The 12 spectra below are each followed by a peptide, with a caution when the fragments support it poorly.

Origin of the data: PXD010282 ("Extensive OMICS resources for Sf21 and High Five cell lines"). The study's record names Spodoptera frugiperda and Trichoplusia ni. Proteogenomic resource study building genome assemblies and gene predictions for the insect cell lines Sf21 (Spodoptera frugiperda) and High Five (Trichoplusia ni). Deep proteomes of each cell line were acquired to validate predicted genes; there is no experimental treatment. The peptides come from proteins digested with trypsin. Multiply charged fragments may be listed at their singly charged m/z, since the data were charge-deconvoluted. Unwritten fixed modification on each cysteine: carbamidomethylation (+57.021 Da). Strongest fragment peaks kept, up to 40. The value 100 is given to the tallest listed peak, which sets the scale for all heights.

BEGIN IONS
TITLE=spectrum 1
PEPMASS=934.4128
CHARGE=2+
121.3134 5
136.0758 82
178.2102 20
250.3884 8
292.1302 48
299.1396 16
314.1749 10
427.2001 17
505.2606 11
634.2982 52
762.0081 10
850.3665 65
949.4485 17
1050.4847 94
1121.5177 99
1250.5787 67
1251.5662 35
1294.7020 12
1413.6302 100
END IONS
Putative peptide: GAYYYEATVTDEGLCR
P(correct): 99%
Molecular formula: C81H118N20O29S | Residues whose order the peaks leave open: G1-Y3, T10-D11, G13-R16
Labelled peaks: 505.2606 y4; 634.2982 y5; 850.3665 y7; 949.4485 y8; 1050.4847 y9; 1121.5177 y10; 1250.5787 y11; 1413.6302 y12; 292.1302 b3; 136.0758 immonium Y

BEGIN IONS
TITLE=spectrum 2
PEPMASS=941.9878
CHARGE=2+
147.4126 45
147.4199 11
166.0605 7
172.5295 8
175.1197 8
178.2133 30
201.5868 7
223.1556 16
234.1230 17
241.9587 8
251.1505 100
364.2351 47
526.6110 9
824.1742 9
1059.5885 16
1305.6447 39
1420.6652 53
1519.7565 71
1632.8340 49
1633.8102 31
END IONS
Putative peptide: LHIVDMDTIELSNLNR
P(correct): 90%
Molecular formula: C80H135N23O27S | Residues whose order the peaks leave open: L1-H2, M6-D7, T8-N15
Labelled peaks: 175.1197 y1; 1059.5885 y9; 1305.6447 y11; 1420.6652 y12; 1519.7565 y13; 1632.8340 y14; 251.1505 b2; 364.2351 b3; 223.1556 a2

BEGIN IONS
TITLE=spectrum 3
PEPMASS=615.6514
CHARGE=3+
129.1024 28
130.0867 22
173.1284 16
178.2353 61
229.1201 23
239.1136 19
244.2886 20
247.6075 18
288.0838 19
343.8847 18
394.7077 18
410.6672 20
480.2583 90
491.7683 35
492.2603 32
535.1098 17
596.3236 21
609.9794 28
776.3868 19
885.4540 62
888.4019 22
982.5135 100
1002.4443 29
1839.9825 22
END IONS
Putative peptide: HTLQPQASPPHSGNFVK
P(correct): 90%
Molecular formula: C82H125N25O24 | Residues whose order the peaks leave open: H1-T2, L3-Q4, P5-S8, H11-K17
Labelled peaks: 394.7077 y7^2; 885.4540 y8; 982.5135 y9; 491.7683 y9^2; 239.1136 b2; 480.2583 b4; 129.1024 y1-H2O; 130.0867 y1-NH3; 609.9794 precursor-NH3^3

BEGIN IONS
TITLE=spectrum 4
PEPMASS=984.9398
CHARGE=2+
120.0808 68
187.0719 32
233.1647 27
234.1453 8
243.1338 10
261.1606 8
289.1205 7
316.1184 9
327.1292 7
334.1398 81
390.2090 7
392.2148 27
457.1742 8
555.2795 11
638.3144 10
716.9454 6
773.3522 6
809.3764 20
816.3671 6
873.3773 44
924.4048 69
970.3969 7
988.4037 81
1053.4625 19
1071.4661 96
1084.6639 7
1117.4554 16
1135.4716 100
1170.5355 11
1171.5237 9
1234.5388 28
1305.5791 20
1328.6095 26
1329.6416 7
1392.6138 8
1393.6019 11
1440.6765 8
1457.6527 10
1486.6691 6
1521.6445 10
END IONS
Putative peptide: GEFIENATFSGNM[Oxidation]YGTSK
P(correct): 90%
Molecular formula: C85H125N21O31S | Residues whose order the peaks leave open: G1-E2, I4-E5, N6-S10, N12-M13, G15-T16, S17-K18
Labelled peaks: 234.1453 y2; 392.2148 y4; 555.2795 y5; 816.3671 y7; 873.3773 y8; 1393.6019 y13; 187.0719 b2; 334.1398 b3; 638.3144 y6-CH4SO; 809.3764 y8-CH4SO; 120.0808 immonium F

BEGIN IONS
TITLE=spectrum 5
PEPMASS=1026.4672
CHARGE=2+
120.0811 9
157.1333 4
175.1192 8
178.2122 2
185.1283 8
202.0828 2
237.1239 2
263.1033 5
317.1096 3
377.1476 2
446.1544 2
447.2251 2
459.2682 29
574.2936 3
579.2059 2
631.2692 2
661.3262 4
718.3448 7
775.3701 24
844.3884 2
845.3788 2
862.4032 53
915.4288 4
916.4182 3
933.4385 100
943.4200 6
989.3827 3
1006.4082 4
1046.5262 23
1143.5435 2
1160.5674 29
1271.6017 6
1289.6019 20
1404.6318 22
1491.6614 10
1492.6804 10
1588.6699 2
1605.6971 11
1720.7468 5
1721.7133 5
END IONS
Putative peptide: LAFDNSDENIASGGSDGNIR
P(correct): 99%
Molecular formula: C83H130N26O35 | Residues whose order the peaks leave open: L1-A2, G17-I19
Labelled peaks: 175.1192 y1; 459.2682 y4; 574.2936 y5; 661.3262 y6; 718.3448 y7; 775.3701 y8; 862.4032 y9; 933.4385 y10; 1046.5262 y11; 1160.5674 y12; 1289.6019 y13; 1404.6318 y14; 1491.6614 y15; 1605.6971 y16; 1720.7468 y17; 185.1283 b2; 447.2251 b4; 1006.4082 b9; 844.3884 y9-H2O; 845.3788 y9-NH3; 915.4288 y10-H2O; 916.4182 y10-NH3; 1143.5435 y12-NH3; 1271.6017 y13-H2O; 1588.6699 y16-NH3; 631.2692 b6-NH3; 989.3827 b9-NH3; 157.1333 a2; 202.0828 int. NS; 263.1033 int. FD; 317.1096 int. DNS; 377.1476 int. FDN; 446.1544 int. NSDE; 120.0811 immonium F

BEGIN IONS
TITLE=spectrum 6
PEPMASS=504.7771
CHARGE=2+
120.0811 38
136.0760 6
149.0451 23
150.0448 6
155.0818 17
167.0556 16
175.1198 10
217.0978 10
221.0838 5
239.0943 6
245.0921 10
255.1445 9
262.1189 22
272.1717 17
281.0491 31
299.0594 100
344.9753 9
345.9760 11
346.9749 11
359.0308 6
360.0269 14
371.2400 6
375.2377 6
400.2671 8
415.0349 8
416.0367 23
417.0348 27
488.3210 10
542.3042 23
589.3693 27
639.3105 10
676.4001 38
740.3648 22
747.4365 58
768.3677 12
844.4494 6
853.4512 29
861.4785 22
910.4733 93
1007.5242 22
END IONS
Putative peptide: FNASTLSIR
P(correct): 99%
Molecular formula: C44H73N13O14 | Residues whose order the peaks leave open: S7-I8
Labelled peaks: 175.1198 y1; 375.2377 y3; 488.3210 y4; 589.3693 y5; 676.4001 y6; 747.4365 y7; 861.4785 y8; 262.1189 b2; 844.4494 y8-NH3; 245.0921 b2-NH3; 120.0811 immonium F

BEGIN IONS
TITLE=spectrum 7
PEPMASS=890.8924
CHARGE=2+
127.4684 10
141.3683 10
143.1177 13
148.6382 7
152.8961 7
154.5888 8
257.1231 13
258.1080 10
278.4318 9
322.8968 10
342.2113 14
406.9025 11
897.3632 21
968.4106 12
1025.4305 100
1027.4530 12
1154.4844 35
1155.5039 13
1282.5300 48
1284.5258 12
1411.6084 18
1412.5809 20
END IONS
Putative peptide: GIAGAEGAEGAMATCCVR
P(correct): 90%
Molecular formula: C69H117N23O26S3 | Residues whose order the peaks leave open: G1-E6, G7-E9, M12-R18
Labelled peaks: 897.3632 y7; 968.4106 y8; 1025.4305 y9; 1282.5300 y12; 143.1177 a2; 258.1080 int. GAE

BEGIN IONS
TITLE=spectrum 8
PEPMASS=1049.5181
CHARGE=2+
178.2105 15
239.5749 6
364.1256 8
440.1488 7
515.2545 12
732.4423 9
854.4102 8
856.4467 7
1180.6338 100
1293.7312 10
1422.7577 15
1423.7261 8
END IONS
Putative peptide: EYM[Oxidation]VHELPQVLEVPQDR
P(correct): 90%
Molecular formula: C92H144N24O30S | Residues whose order the peaks leave open: E1-M3, V4-H5, P8-V10, L11-V13, P14-R17
Labelled peaks: 515.2545 y4; 856.4467 y7; 1180.6338 y10; 1293.7312 y11; 1422.7577 y12; 440.1488 b3; 854.4102 b7-CH4SO

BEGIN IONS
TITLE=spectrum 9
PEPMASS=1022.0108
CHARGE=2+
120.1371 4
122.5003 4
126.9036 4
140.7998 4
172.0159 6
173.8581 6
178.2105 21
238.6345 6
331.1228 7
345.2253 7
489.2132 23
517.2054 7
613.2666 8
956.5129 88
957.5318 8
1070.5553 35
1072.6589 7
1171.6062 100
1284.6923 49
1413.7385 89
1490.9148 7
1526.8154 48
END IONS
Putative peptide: IECNIEIKINAHWM[Oxidation]QK
P(correct): 90%
Alternatives: TNNWIELTNPATNEVIGR via the M+1 peak [5%]
Molecular formula: C89H143N25O26S2 | Residues whose order the peaks leave open: I1-N4, K8-K16
Labelled peaks, taking the likeliest candidate: 1171.6062 y9; 1284.6923 y10; 1413.7385 y11; 1526.8154 y12; 517.2054 b4; 613.2666 b5-NH3; 489.2132 a4

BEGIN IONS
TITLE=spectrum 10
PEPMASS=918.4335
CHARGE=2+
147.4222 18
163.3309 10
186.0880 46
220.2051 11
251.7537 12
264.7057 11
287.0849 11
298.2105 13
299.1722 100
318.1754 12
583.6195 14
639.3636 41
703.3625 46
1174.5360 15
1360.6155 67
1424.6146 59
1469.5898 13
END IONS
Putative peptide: NALIADSDDFAPIM[Oxidation]GGGR
P(correct): 60%
Labelled peaks: 703.3625 y7; 1424.6146 y14; 186.0880 b2; 299.1722 b3; 1360.6155 y14-CH4SO; 298.2105 int. ALI

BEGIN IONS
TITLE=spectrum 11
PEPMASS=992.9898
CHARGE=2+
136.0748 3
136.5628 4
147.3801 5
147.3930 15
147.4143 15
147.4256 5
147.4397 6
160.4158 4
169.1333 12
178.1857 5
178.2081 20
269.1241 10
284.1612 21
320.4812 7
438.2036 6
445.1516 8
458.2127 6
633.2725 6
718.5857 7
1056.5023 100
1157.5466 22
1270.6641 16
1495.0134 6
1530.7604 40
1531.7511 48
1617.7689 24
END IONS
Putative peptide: GNPVSPYLTPGNAGDIEGAR
P(correct): 90%
Molecular formula: C85H133N25O30 | Residues whose order the peaks leave open: G1-P3, P6-L8, P10-R20
Labelled peaks: 1056.5023 y11; 1157.5466 y12; 1530.7604 y15; 1617.7689 y16; 269.1241 b3; 438.2036 b5-NH3; 284.1612 int. PVS; 136.0748 immonium Y; 1531.7511 y15 M+1

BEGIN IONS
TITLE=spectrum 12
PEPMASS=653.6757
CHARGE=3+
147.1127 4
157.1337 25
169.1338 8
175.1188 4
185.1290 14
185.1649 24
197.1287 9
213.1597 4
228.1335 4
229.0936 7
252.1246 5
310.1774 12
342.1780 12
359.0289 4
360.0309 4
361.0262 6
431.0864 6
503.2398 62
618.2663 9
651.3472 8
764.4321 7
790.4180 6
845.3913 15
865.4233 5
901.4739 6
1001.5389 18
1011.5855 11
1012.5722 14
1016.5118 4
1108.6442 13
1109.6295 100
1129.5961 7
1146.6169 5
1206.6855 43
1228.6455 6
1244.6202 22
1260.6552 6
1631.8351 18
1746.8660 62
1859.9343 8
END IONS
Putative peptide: VIDGSRPYLINLDPACR
P(correct): 99%
Molecular formula: C85H139N25O26S | Residues whose order the peaks leave open: G4-L9, N11-L12, P14-C16
Labelled peaks: 175.1188 y1; 503.2398 y4; 252.1246 y4^2; 618.2663 y5; 845.3913 y7; 1631.8351 y14; 1746.8660 y15; 1859.9343 y16; 213.1597 b2; 1001.5389 b9; 865.4233 y15-NH3^2; 310.1774 b3-H2O; 185.1649 a2; 228.1335 int. IN